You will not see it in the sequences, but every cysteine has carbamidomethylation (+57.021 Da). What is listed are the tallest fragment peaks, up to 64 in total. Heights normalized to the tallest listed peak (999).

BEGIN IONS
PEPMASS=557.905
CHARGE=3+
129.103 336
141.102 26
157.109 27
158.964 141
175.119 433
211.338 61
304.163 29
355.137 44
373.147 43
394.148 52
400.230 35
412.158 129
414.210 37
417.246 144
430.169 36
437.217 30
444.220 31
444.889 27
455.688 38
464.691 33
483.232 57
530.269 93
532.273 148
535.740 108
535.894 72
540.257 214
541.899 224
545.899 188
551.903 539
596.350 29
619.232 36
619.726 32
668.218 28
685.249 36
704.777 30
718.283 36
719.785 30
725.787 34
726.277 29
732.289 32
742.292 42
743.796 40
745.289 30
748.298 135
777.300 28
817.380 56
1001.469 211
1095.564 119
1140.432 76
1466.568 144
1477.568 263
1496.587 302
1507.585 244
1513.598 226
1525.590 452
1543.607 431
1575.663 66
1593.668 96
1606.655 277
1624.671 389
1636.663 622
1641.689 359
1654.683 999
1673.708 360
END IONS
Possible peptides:
1) KGGSGGGGGESRDDIER with a calcium ion in place of two protons (+37.947 Da); the site is not settled (90%)
Protein match: Putative ammonia monooxygenase-associated protein (amoX, A0A060HKG4) | Protein positions: 13-29 | Taxon: Nitrososphaera viennensis | Precursor neutral mass: 1670.693 Da
Peak labels:
551.90,parent-H2O(3+)
1525.59,y16-H2O
175.12,y1
1543.61,y16
540.26,b8-H2O
532.27,y4
417.25,y3
1140.43,b13
483.23,b7-H2O
743.80,y15(2+)
455.69,y7-H2O(2+)
619.23,b14-H2O(2+)
685.25,y5
464.69,y7(2+)
619.73,b14-NH3(2+)
444.22,b6
304.16,y2
668.22,y5-NH3
157.11,y1-H2O

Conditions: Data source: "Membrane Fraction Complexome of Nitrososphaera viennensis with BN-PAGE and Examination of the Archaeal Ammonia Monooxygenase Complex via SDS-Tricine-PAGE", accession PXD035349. Organism of origin: Nitrososphaera viennensis EN76. Recorded for this sample: strain: EN76; material: membrane fraction; medium: freshwater medium with ammonium chloride and pyruvate; setting: continuous bioreactor culture; extract: n-dodecyl-beta-D-maltoside solubilised membrane proteins, gel bands. Proteins were digested with trypsin. Spectra were acquired on Q Exactive HF. These are deconvoluted peaks, so an ion of higher charge, the precursor included, can appear at its 1+ m/z.